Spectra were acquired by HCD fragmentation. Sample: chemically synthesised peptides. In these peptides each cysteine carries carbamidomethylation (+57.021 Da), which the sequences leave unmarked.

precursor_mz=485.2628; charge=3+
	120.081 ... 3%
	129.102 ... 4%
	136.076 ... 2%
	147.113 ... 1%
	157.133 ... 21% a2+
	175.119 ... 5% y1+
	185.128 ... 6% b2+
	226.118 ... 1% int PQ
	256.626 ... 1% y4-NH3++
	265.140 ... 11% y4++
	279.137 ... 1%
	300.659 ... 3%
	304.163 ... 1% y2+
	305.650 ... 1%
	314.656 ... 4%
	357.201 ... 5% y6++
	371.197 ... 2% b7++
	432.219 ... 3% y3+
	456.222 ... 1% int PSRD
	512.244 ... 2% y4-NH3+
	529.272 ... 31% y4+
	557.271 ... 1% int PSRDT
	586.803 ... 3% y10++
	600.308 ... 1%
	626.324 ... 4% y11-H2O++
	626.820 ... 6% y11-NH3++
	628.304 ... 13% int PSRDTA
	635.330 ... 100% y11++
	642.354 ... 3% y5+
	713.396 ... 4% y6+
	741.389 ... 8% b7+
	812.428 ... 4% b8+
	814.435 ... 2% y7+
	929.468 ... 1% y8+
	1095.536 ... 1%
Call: ALPSRDTALPQER (0.99)
Modifications: none | Molecular formula: C61H104N20O21 | Calculated monoisotopic mass: 1452.7685 Da | Mass error: -1.3 ppm | Share of listed intensity explained: 92% | Residues whose order the peaks leave open: A1-L2, S4-R5